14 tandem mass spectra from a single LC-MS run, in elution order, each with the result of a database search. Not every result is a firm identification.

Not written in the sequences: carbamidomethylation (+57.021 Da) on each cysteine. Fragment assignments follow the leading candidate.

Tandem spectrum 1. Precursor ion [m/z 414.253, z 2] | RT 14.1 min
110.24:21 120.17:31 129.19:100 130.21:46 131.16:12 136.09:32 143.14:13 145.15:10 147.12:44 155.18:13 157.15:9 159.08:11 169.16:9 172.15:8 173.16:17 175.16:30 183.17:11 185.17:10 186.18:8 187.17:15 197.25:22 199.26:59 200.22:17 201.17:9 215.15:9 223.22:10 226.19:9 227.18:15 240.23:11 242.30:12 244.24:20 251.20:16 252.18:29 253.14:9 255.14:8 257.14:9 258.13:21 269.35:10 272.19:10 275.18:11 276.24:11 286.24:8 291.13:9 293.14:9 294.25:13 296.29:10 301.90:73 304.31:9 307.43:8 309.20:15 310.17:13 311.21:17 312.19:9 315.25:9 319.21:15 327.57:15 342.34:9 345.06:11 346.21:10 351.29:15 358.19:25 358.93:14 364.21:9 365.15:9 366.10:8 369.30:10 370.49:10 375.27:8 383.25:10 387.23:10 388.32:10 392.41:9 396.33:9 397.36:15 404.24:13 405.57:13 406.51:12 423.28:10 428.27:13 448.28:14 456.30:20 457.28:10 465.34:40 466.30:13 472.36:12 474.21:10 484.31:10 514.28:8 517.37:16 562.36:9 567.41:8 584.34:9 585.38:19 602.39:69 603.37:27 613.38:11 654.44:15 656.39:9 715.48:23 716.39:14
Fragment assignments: 147.12 = y1, 244.24 = y2, 472.36 = y4, 242.30 = b2, 584.34 = b5, 129.19 = y1-H2O
What it could be:
1. KINIDPK (prob. 0.45)
2. DGAVPIKK (prob. 0.15)
More than one sequence is compatible with the scan.

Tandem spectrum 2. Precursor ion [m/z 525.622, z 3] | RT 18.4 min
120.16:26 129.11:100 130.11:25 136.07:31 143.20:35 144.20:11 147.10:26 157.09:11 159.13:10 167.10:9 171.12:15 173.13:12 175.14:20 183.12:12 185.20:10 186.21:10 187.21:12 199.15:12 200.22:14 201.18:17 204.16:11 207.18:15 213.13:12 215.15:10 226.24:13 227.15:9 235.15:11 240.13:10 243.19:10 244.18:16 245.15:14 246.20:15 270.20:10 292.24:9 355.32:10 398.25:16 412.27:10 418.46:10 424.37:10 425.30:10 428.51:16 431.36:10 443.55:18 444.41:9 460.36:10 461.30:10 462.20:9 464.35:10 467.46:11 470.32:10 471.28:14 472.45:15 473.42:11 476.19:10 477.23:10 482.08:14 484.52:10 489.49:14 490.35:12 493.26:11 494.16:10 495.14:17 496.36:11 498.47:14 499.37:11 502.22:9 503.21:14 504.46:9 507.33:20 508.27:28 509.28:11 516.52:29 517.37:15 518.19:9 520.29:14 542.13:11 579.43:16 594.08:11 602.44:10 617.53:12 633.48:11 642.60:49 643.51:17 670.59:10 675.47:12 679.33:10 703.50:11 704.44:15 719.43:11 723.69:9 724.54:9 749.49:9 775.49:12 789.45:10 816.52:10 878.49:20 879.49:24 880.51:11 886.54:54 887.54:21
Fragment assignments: 175.14 = y1, 789.45 = y7, 886.54 = y8, 594.08 = y11++, 642.60 = y12++, 292.24 = b2, 136.07 = imm Y, 887.54 = y8 13C
What it could be:
1. KYPTAKPGVEESLR (prob. 0.90)

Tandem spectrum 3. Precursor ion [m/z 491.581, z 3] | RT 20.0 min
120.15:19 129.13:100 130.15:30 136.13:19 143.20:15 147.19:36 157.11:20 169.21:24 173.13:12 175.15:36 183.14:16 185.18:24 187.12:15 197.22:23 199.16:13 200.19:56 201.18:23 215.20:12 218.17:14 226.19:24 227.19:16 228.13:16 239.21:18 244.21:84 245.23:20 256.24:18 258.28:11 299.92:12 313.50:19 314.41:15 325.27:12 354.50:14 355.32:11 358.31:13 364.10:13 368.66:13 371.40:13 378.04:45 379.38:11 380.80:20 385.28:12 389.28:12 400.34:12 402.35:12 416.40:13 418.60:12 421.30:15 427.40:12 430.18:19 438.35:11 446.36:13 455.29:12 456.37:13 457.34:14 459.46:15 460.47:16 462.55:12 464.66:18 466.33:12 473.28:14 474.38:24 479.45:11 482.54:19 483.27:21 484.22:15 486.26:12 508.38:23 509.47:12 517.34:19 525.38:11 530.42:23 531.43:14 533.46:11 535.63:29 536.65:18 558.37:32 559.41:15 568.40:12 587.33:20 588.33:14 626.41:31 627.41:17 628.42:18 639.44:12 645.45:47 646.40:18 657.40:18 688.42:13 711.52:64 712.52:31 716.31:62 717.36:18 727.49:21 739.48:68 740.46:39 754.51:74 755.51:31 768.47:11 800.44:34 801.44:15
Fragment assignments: nothing assigned
What it could be: no reliable match

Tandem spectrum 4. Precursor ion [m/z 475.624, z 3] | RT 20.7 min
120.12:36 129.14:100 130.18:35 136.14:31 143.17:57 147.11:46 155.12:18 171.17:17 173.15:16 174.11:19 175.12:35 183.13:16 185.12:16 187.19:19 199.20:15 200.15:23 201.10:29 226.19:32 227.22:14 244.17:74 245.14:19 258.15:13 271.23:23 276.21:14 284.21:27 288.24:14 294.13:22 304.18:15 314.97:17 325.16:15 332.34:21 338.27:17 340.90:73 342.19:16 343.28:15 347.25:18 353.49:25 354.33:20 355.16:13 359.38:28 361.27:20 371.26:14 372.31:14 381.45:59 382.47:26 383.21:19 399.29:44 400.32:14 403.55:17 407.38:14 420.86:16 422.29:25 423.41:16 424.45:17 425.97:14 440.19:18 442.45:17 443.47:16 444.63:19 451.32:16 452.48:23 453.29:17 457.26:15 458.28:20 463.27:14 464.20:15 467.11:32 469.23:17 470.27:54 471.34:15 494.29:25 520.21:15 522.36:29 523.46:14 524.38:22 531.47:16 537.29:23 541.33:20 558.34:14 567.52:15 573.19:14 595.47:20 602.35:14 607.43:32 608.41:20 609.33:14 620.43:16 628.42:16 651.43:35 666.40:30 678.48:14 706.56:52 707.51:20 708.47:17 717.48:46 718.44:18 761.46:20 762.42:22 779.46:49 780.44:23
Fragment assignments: 147.11 = y1, 347.25 = y3, 620.43 = y6, 717.48 = y7, 359.38 = y7++, 271.23 = b2, 136.14 = b2++, 399.29 = b3, 595.47 = b5, 403.55 = b7++, 129.14 = y1-H2O, 371.26 = a3, 400.32 = b3 13C, 718.44 = y7 13C
What it could be:
1. NRKPVIPSSVSIK (prob. 0.55)

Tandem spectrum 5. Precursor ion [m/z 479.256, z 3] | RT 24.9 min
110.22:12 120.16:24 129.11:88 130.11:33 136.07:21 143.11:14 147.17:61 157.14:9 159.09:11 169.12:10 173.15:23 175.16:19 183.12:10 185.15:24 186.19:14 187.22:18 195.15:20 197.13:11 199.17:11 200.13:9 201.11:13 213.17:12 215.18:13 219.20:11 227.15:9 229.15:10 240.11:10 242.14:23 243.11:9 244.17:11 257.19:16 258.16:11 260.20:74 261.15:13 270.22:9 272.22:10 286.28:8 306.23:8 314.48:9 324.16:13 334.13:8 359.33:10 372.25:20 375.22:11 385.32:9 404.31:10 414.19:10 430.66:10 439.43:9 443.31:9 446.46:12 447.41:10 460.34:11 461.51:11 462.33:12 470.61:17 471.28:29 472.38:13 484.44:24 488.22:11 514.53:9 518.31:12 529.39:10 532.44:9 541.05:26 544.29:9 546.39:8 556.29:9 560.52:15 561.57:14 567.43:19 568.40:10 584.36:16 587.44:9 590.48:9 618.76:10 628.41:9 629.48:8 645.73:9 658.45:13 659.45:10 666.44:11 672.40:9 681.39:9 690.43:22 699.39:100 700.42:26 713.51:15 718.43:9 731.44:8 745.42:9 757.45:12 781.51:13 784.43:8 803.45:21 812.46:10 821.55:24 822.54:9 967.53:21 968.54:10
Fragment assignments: 175.16 = y1, 404.31 = y3, 666.44 = y5, 781.51 = y6, 967.53 = y8, 484.44 = y8++, 541.05 = y9++, 590.48 = y10++, 129.11 = b2, 257.19 = b3, 229.15 = a3, 567.43 = y4 or b11++, 136.07 = imm Y, 968.54 = y8 13C
What it could be:
1. AGQVLGEDVYTKR (prob. 0.95)

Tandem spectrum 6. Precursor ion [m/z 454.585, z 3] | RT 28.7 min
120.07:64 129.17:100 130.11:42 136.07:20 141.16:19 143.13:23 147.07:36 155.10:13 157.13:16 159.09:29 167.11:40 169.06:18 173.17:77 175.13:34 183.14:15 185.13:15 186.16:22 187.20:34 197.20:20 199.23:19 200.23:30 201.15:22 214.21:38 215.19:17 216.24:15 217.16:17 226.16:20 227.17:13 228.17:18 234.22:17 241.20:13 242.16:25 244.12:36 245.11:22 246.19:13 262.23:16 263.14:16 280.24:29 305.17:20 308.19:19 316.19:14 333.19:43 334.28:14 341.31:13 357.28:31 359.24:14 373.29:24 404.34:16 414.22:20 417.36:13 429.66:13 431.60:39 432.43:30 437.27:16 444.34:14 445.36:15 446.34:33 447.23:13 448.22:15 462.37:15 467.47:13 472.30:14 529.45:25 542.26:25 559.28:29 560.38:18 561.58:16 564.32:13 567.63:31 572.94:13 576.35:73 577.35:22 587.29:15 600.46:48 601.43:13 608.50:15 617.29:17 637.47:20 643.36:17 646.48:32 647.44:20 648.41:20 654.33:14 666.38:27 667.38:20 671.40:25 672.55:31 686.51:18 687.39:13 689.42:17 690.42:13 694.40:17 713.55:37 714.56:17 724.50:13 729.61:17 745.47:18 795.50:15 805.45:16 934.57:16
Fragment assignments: nothing assigned
What it could be: no confident match

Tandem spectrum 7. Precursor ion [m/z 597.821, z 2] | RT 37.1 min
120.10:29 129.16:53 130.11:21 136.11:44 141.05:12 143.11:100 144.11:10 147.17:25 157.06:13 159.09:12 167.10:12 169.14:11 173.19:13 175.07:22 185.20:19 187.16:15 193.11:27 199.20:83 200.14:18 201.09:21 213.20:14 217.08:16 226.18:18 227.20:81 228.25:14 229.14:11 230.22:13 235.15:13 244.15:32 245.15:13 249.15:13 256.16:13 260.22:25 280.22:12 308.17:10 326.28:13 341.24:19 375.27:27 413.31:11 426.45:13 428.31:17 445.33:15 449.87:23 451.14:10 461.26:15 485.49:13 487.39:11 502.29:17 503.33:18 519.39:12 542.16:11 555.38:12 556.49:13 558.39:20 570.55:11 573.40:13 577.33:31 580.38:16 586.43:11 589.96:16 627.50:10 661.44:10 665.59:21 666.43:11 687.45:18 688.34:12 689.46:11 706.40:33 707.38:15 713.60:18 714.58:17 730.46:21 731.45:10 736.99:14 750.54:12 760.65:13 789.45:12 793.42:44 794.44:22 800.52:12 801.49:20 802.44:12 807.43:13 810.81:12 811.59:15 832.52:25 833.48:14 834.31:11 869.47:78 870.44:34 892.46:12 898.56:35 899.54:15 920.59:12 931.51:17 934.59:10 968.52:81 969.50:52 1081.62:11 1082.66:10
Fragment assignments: 175.07 = y1, 375.27 = y3, 577.33 = y5, 706.40 = y6, 869.47 = y7, 968.52 = y8, 1081.62 = y9, 227.20 = b2, 326.28 = b3, 244.15 = y2-H2O, 308.17 = b3-H2O, 687.45 = b6-H2O, 199.20 = a2, 136.11 = imm Y, 707.38 = y6 13C, 870.44 = y7 13C, 969.50 = y8 13C
What it could be:
1. ILVYESDISR (prob. 0.98)

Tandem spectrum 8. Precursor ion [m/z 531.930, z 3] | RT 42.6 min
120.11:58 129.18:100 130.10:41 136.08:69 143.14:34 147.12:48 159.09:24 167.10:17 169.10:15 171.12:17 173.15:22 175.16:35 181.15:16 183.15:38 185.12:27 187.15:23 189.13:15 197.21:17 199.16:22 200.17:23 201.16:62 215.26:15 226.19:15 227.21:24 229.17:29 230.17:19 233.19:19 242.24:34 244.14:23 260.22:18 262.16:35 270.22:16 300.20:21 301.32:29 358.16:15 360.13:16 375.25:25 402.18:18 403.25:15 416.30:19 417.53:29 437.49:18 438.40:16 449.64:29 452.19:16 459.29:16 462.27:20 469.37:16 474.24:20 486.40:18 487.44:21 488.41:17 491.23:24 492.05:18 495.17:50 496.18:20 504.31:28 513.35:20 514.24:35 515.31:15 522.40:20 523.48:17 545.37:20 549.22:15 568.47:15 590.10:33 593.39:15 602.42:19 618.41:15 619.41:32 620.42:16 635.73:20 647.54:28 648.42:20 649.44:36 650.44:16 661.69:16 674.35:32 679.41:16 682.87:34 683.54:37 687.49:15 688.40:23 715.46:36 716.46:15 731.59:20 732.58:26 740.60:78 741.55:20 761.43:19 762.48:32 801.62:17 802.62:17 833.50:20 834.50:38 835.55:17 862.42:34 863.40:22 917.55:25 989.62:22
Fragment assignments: nothing assigned
What it could be: no reliable match

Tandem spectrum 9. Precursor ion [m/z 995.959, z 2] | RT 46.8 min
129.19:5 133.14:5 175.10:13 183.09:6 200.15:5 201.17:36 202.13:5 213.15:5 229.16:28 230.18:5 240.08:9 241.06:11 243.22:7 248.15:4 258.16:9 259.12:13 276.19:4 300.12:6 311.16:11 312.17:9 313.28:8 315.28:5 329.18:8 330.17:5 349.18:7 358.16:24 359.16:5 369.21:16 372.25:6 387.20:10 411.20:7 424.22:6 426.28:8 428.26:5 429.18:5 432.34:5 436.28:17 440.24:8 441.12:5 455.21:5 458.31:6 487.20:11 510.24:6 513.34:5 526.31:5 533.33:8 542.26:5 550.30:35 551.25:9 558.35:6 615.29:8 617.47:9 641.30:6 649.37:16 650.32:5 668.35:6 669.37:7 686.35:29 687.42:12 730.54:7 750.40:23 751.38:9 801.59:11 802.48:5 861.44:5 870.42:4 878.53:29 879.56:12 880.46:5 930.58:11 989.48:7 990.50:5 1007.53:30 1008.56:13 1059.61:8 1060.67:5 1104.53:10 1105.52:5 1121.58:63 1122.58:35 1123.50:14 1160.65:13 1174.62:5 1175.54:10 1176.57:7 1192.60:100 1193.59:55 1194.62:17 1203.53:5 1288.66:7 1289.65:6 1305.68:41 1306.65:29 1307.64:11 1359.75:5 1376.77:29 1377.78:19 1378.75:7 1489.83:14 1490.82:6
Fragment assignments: nothing assigned
What it could be: unidentified

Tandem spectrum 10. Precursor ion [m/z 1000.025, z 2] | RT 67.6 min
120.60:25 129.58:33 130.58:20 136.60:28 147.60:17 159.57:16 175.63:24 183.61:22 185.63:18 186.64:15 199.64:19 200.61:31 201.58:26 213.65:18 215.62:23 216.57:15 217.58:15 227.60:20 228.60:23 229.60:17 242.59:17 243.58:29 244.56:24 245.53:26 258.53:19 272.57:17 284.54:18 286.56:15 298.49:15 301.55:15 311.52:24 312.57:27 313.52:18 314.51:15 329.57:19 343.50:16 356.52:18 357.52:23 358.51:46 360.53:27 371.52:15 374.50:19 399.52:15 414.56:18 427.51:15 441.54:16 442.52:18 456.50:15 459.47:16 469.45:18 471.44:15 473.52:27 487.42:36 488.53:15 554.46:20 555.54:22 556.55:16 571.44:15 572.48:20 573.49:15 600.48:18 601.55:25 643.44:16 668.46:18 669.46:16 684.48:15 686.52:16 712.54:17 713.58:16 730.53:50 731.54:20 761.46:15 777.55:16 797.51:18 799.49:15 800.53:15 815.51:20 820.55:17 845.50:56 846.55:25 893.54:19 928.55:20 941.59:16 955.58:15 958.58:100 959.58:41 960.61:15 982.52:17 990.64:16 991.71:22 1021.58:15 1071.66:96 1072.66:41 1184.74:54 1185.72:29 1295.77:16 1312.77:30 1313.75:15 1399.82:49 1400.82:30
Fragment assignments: 360.53 = y3, 473.52 = y4, 601.55 = y5, 730.53 = y6, 845.50 = y7, 958.58 = y8, 1071.66 = y9, 1184.74 = y10, 1312.77 = y11, 1399.82 = y12, 358.51 = b3, 487.42 = b4, 600.48 = b5, 815.51 = b7, 928.55 = b8, 712.54 = y6-H2O, 469.45 = b4-H2O, 797.51 = b7-H2O, 572.48 = a5, 488.53 = b4 13C, 731.54 = y6 13C, 846.55 = y7 13C, 959.58 = y8 13C, 1072.66 = y9 13C, 1185.72 = y10 13C, 1313.75 = y11 13C, 1400.82 = y12 13C
What it could be:
1. LEDELSQLILDEQINAR (prob. 0.99)

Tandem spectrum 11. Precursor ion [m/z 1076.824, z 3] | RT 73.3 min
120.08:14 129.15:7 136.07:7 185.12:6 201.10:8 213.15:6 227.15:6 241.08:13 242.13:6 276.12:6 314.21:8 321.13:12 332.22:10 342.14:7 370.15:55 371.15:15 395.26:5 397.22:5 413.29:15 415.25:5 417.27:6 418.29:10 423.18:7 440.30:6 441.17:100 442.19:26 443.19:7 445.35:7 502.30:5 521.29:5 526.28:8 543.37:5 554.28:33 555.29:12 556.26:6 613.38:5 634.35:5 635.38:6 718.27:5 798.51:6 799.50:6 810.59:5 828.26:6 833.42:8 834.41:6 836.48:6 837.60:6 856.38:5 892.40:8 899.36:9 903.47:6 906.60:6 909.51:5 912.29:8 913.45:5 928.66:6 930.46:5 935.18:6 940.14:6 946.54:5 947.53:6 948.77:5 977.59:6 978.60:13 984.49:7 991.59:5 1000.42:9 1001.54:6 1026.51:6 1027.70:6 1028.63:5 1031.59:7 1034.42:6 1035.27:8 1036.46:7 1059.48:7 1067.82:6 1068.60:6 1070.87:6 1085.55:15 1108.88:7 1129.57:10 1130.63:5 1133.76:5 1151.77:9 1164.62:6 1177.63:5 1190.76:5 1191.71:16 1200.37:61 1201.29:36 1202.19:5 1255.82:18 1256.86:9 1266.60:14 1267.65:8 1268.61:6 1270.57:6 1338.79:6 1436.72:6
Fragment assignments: nothing assigned
What it could be: unassigned

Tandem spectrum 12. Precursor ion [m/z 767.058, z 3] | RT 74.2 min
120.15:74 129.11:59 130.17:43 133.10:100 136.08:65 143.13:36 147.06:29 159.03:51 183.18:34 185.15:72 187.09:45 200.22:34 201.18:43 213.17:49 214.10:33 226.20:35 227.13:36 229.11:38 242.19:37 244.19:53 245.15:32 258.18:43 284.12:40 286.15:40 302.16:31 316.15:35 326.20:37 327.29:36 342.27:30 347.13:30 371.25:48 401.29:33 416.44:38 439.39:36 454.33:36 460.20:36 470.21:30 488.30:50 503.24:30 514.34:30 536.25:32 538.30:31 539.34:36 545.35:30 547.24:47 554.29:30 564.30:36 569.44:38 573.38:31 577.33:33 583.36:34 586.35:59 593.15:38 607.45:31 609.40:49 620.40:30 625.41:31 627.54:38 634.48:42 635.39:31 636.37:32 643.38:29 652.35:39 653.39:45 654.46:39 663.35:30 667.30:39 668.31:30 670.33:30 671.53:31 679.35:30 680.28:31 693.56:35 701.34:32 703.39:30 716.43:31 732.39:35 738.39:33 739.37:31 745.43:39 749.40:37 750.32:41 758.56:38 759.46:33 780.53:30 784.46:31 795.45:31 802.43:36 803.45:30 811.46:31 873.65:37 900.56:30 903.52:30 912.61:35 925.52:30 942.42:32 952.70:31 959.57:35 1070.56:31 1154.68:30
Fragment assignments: nothing assigned
What it could be: none found

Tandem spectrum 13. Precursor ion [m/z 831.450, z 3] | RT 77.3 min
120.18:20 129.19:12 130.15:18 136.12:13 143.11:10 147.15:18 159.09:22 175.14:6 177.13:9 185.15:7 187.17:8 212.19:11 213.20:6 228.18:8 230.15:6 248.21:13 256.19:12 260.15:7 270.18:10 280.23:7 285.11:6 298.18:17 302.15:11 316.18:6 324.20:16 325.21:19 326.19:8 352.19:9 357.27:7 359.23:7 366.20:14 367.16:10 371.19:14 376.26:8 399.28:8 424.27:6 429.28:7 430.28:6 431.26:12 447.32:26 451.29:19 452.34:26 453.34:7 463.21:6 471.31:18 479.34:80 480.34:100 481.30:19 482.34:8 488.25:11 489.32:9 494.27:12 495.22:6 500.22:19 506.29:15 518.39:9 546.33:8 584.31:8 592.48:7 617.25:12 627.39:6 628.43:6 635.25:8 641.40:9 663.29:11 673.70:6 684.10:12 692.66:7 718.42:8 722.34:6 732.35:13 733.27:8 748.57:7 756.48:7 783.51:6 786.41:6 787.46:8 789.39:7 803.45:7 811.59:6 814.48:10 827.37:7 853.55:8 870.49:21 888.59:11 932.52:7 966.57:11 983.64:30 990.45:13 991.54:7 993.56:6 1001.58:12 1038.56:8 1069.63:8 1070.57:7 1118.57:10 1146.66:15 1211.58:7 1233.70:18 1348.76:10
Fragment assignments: 147.15 = y1, 260.15 = y2, 187.17 = b2, 447.32 = b4, 302.15 = b5++, 789.39 = b6, 500.22 = b8++, 1233.70 = b10, 617.25 = b10++, 129.19 = y1-H2O, 130.15 = y1-NH3, 316.18 = b3-H2O, 429.28 = b4-H2O, 1146.66 = b9 or y10, 120.18 = imm F, 159.09 = imm W
What it could be:
1. ADFIRWPIFSLLDTEVLDTIK (prob. 0.60)

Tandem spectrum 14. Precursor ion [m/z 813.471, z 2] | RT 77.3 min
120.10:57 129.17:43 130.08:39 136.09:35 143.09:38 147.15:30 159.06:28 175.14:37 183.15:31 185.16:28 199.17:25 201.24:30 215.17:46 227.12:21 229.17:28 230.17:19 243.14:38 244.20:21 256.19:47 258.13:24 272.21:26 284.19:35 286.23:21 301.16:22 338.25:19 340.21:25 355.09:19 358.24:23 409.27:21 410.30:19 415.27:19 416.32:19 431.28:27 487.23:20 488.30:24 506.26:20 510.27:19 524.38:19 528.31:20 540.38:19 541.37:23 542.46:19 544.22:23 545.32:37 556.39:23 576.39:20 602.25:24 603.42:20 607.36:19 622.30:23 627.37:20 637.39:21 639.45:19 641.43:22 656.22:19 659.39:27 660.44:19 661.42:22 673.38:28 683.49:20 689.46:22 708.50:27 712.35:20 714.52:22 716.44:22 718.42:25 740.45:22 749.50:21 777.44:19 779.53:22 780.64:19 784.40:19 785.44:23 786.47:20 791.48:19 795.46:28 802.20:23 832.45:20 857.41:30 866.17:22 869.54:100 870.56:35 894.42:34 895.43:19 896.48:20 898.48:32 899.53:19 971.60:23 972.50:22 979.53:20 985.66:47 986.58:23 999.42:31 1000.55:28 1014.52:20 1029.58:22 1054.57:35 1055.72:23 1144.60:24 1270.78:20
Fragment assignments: 147.15 = y1, 488.30 = y4, 714.52 = y6, 898.48 = y8, 985.66 = y9, 1270.78 = y12, 243.14 = b2, 528.31 = b5, 641.43 = b6, 129.17 = y1-H2O, 229.17 = y2-NH3, 338.25 = b3-H2O, 510.27 = b5-H2O, 894.42 = b9-H2O, 215.17 = a2, 895.43 = b9-H2O 13C, 899.53 = y8 13C, 986.58 = y9 13C
What it could be:
1. ELLDGISPSLLELVK (prob. 0.85)

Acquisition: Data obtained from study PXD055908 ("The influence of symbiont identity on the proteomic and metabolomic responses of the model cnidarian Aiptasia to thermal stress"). Origin (species): Exaiptasia diaphana. Sample details: material: host tissue fraction (symbionts removed). Peptides were generated by digestion with trypsin. Instrument: Orbitrap Fusion Lumos; fragmentation: HCD. Fragments were measured at unit resolution, so match them within 0.5 m/z.